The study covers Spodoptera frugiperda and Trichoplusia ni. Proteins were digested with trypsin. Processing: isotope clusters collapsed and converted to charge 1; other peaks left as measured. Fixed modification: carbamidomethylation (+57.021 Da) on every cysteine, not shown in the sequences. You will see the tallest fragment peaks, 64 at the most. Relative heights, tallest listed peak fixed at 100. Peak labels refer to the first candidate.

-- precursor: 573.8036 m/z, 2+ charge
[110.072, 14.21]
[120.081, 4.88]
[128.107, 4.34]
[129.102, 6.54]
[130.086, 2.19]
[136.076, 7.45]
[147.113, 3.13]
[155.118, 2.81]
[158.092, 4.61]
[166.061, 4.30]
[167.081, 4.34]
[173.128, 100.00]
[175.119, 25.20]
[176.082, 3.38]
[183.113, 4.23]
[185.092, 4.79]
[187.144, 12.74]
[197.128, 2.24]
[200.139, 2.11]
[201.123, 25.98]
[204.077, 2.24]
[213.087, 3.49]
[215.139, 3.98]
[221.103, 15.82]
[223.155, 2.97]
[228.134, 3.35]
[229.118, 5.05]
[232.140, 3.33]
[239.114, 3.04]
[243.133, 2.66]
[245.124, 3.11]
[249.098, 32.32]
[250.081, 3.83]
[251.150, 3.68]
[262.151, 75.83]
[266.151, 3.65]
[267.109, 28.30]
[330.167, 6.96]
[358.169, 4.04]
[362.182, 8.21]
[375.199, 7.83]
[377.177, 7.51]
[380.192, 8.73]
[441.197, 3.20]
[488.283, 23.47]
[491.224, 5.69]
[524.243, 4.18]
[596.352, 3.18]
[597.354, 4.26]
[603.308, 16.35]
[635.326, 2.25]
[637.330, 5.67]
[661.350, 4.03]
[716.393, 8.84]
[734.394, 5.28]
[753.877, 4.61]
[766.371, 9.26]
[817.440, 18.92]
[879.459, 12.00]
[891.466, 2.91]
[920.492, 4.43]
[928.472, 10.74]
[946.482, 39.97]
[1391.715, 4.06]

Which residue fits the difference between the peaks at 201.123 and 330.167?
Gap: 129.044 | Match: glutamate (E) | Residue mass: 129.043

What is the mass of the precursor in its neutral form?
Using (m/z − 1.00728) × 2, the mass is 1145.593 Da.

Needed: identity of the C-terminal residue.
Arginine (R)

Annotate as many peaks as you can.
- y1 +R, 175.119
- y3 +AE, 375.199
- y4 +I, 488.283
- y5 +D, 603.308
- y6 +L, 716.393
- y7 +T, 817.440
- y8 +E, 946.482
- b2 +TV, 201.123
- b3 +E, 330.167
- y1-NH3, 158.092
- y3-NH3, 358.169
- y8-H2O, 928.472
- b2-H2O, 183.113
- a2, 173.128
- int TL-CO, 187.144
- int TL-H2O, 197.128
- int TL, 215.139
- int VE, 229.118

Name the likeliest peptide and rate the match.
1. TVETLDIAER [99%]

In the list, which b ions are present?
b2 and b3.

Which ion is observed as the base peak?
m/z 173.128: a2, the first 2 residues (TV), charge 1+, minus CO.

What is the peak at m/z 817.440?
What appears at m/z 817.440 is y7, namely the last 7 residues (TLDIAER), charge 1+.